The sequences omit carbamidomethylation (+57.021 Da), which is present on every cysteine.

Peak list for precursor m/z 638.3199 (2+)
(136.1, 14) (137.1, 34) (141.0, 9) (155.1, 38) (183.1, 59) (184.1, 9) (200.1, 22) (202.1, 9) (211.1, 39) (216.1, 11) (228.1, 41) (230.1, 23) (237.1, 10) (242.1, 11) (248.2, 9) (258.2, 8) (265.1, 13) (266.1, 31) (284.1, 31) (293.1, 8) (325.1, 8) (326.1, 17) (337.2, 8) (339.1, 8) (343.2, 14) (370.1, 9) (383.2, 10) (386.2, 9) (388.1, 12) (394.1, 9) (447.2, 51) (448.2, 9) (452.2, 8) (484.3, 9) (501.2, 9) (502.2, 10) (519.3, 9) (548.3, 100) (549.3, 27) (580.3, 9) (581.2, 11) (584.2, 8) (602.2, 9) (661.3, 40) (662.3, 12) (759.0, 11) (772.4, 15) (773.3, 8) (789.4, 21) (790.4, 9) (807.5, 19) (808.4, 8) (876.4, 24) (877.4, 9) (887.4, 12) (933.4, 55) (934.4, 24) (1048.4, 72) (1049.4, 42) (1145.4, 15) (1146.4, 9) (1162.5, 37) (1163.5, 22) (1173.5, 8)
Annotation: [(155.1, "y1"), (284.1, "y2"), (447.2, "y3"), (548.3, "y4"), (661.3, "y5"), (789.4, "y6"), (876.4, "y7"), (933.4, "y8"), (1048.4, "y9"), (1162.5, "y10"), (228.1, "b2"), (343.2, "b3"), (137.1, "y1-H2O"), (266.1, "y2-H2O"), (772.4, "y6-NH3"), (211.1, "b2-NH3"), (325.1, "b3-H2O"), (326.1, "b3-NH3"), (383.2, "b4-NH3"), (200.1, "a2"), (136.1, "immonium Y"), (448.2, "y3 13C"), (549.3, "y4 13C"), (662.3, "y5 13C"), (773.3, "y6-NH3 13C"), (790.4, "y6 13C"), (877.4, "y7 13C"), (934.4, "y8 13C"), (1049.4, "y9 13C"), (1163.5, "y10 13C")]
Possible sequences:
  LNDGSQITYEK[+8.0142] 0.99
Mods: a heavy SILAC label on K11
Monoisotopic mass: 1274.6234 Da
Bond coverage: 10 of 10
Taxon: Homo sapiens
Measured neutral mass: 1274.625 Da

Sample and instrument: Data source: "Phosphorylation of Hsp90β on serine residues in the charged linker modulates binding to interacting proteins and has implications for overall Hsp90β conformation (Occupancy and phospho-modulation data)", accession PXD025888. The biological material was derived from Homo sapiens. The instrument in this experiment was Orbitrap Fusion. Fragments were measured at unit resolution, so match them within 0.5 m/z.